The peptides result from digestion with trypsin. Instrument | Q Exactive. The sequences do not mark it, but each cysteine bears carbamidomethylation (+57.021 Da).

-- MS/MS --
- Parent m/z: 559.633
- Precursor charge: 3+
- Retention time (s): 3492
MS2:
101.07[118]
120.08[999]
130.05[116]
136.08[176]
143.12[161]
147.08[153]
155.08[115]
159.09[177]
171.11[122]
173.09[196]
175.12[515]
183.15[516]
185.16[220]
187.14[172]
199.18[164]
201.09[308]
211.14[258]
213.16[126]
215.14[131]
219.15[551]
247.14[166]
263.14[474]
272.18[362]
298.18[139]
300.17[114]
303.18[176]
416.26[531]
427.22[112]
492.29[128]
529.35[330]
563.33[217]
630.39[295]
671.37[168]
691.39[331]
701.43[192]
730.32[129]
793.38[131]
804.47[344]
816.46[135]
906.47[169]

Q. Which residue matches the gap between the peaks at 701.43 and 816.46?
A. The observed gap, 115.03, agrees with the residue mass of aspartate (D), 115.03.

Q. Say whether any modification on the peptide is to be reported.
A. No, there is none to report.

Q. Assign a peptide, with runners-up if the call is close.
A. VFPLSESTDATLLQR
Conf.: 99%

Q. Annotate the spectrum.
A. 101.07 is imm(Q), 120.08 is imm(F), 175.12 is y1, 219.15 is a2, 247.14 is b2, 298.18 is internal PLS, 303.18 is y2, 416.26 is y3, 427.22 is internal PLSE, 529.35 is y4, 630.39 is y5, 701.43 is y6, 816.46 is y7

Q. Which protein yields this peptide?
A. YbjN domain-containing protein (Synpcc7942_1412, Q31NC7), residues 78 to 92.

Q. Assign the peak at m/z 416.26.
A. The identity of the m/z 416.26 peak is y3: the last 3 residues (LQR), charge 1+.

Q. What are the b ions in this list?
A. b2.